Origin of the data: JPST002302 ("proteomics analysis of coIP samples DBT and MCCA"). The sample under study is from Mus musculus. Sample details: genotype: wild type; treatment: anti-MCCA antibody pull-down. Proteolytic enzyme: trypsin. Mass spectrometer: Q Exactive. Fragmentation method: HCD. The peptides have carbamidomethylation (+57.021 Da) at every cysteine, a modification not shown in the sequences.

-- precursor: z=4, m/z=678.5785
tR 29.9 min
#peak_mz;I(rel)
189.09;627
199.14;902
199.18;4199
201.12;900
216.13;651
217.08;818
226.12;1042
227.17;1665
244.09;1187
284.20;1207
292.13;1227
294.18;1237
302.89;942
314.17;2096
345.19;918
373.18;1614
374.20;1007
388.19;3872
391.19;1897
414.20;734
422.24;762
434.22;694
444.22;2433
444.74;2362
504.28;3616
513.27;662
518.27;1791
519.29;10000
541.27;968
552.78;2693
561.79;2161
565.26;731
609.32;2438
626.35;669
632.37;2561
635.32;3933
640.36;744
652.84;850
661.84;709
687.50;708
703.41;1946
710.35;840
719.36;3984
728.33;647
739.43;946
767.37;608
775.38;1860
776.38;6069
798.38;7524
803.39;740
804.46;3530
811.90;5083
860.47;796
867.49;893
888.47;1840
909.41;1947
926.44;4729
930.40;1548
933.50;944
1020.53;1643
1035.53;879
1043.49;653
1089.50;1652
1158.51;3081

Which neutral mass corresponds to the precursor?
Taking the proton mass 1.00728 off the m/z and then multiplying by 4 gives 2710.285 Da.

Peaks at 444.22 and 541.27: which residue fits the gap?
The peaks are 97.05 apart, matching proline (P) with residue mass 97.05.

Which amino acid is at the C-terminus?
Arginine, symbol R.

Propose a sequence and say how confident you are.
RSEAPPHIFSISDNAYQYMLTDR (confident, 99%)

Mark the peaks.
ion	m/z
internal-SE-CO	189.09
internal-SI	201.12
internal-SE	217.08
internal-YQ	292.13
b(3)	373.18
b(7)^2	388.19
y(3)	391.19
b(4)	444.22
b(8)^2	444.74
y(4)	504.28
b(9)^2	518.27
b(5)	541.27
b(10)-H2O^2	552.78
b(10)^2	561.79
b(11)-H2O^2	609.32
y(5)	635.32
b(12)-H2O^2	652.84
b(12)^2	661.84
b(13)-H2O^2	710.35
b(13)^2	719.36
b(14)-H2O^2	767.37
b(7)	775.38
b(14)^2	776.38
y(6)	798.38
b(15)-NH3^2	803.39
b(15)^2	811.90
a(8)	860.47
b(8)	888.47
y(7)-NH3	909.41
y(7)	926.44
b(9)	1035.53
y(8)	1089.50
Another precursor seems to contribute: IIGLDQVAGM[+15.9949]SETALPGAFK, charge 3, m/z 678.69; its peaks: b(2) 227.17, b(3) 284.20, y(2) 294.18, y(4) 422.24, y(5) 519.29, y(6) 632.37, b(6) 640.36, y(7) 703.41, b(7) 739.43, y(8) 804.46, b(9) 867.49, y(9) 933.50, y(10) 1020.53